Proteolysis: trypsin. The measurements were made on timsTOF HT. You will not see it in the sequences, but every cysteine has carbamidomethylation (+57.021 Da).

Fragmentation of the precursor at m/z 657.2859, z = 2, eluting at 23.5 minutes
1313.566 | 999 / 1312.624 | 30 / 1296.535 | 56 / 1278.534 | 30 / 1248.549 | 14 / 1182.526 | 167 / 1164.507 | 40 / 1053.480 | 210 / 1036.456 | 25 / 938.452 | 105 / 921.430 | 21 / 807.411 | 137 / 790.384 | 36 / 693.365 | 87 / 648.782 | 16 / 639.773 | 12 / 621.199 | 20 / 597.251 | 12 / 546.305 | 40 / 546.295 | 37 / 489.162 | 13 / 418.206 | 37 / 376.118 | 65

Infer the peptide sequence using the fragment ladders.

For the precursor at m/z 657.2859 in charge state 2+, the neutral mass is 1312.557 Da.

Beginning at water plus a proton (19.018), read the y ions from the C-terminus:
y ion 418.206: +399.188 = an unassigned stretch
y ion 546.295: +128.089 = K
y ion 693.365: +147.070 = F
y ion 807.411: +114.046 = N
y ion 938.452: +131.041 = M
y ion 1053.480: +115.028 = D
y ion 1182.526: +129.046 = E
Gap from the last y ion to MH+: 131.04 = M

Starting from a proton (1.007), the b series reads from the N-terminus:
b ion 376.118: +375.111 = an unassigned stretch
b ion 621.199: +245.081 = perhaps M + N (order unknown)

These steps get as far as MEDMNFK[399.188], leaving the gaps open.

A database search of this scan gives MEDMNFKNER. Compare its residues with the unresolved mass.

NER accounts for the 399.188 gap (calc. 399.187).
Peptide mass: 1312.554 Da (calculated).

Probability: 99%
Peak identities: 376.118 b3, 418.206 y3, 546.295 y4, 621.199 b5, 648.782 p-NH3^2+, 693.365 y5, 790.384 y6-NH3, 807.411 y6, 921.430 y7-NH3, 938.452 y7, 1036.456 y8-NH3, 1053.480 y8, 1164.507 y9-H2O, 1182.526 y9, 1313.566 p